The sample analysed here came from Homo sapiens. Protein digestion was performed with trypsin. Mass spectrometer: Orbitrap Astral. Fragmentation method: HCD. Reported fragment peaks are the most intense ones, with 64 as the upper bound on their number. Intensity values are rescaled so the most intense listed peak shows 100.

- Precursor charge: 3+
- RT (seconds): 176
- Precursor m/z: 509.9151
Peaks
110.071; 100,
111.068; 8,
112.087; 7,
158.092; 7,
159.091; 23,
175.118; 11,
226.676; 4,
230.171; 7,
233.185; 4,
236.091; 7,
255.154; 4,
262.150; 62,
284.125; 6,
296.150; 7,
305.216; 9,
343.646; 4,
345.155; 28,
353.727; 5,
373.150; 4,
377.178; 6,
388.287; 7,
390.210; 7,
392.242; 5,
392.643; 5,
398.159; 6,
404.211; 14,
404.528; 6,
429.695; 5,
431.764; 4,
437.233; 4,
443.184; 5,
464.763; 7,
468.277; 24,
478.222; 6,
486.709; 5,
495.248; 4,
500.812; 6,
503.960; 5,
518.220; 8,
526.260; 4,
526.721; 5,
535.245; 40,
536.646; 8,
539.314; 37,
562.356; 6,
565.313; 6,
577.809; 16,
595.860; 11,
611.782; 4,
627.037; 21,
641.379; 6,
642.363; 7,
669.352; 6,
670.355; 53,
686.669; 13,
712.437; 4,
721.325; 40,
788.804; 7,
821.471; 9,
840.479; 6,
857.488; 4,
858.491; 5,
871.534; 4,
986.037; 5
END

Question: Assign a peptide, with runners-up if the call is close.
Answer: (tmtpro)-YAMHWGTDSR
How sure: confident

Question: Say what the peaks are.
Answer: 110.071 imm H | 112.087 imm R-NH3 | 158.092 y1-NH3 | 159.091 imm W | 175.118 y1 | 262.150 y2 | 305.216 whole tag | 345.155 WGT internal | 377.178 y3 | 404.211 b4^2 | 429.695 y7^2 | 468.277 b1 | 478.222 y4 | 518.220 y5-NH3 | 535.245 y5 | 539.314 b2 | 642.363 a3 | 670.355 b3 | 721.325 y6

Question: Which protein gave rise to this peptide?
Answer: Guanine nucleotide-binding protein G(I)/G(S)/G(T) subunit beta-2 (GNB2, P62879), residues 59 to 68; the same sequence is also encoded elsewhere (other genes: 1).